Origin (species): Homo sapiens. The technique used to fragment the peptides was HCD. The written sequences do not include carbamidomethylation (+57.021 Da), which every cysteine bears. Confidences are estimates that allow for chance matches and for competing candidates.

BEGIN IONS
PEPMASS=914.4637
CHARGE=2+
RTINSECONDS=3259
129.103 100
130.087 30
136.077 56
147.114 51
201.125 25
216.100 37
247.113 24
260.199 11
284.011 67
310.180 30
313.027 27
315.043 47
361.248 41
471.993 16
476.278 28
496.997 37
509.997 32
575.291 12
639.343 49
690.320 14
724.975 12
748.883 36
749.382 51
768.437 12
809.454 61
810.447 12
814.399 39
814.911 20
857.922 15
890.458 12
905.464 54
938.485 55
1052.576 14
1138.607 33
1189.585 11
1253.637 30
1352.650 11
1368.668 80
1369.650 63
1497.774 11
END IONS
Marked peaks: y(1) +K 147.114; y(2) +L 260.199; y(3) +T 361.248; y(4) +D 476.278; y(5) +Y 639.343; y(7) +GI 809.454; y(8) +E 938.485; y(10) +SI 1138.607; y(11) +D 1253.637; y(12) +D 1368.668; y(13)++ +K 748.883; y(14)++ +M 814.399; y(15)++ +S 857.922; b(2) +LS 201.125; b(5) +MKD 575.291; b(6) +D 690.320; b(11) 1189.585; b(12) +Y 1352.650; y(1)-H2O 129.103; y(1)-NH3 130.087; p-H2O++ 905.464; immonium Y 136.077; y(13)++ isotope 749.382
Best candidate: LSMKDDSIEGIYDTLK, confident
Modifications: none
Calculated mass: 1826.8972 Da
Precursor mass error: +8.6 ppm
Intensity explained: 65%
Bonds covered: 13 of 15
Species: Homo sapiens